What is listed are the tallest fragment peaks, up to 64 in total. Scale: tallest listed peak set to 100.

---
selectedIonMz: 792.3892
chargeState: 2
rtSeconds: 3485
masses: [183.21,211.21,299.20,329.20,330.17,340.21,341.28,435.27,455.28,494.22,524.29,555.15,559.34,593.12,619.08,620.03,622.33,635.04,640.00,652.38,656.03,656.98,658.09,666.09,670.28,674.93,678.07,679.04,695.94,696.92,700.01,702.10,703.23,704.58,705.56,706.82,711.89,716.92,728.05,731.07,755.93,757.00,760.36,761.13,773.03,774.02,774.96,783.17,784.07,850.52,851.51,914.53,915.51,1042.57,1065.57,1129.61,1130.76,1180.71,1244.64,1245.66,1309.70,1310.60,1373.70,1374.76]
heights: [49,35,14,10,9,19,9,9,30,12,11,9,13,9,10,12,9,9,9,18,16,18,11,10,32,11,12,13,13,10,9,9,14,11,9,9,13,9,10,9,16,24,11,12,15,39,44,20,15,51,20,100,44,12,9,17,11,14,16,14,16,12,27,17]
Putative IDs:
1. PLEDSQPLEM(ox)VGPR (confidence 80%)
2. PLEDSQP(ox)LEMVGPR (confidence 20%)
Assigned peaks for the first candidate: y3 (329.20), y8 (914.53), y9 (1042.57), y10 (1129.61), y11 (1244.64), y12 (1373.70), b2 (211.21), b3 (340.21), b4 (455.28), b6 (670.28), b5-H2O (524.29), b6-H2O (652.38), a2 (183.21), y8 isotope (915.51), y10 isotope (1130.76), y11 isotope (1245.66), y12 isotope (1374.76)

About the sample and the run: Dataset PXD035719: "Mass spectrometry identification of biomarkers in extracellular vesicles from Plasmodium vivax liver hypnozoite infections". Digest: trypsin. Note that the data were acquired on Orbitrap Fusion Lumos with HCD fragmentation. The fragment scans are low resolution (about ±0.5 m/z).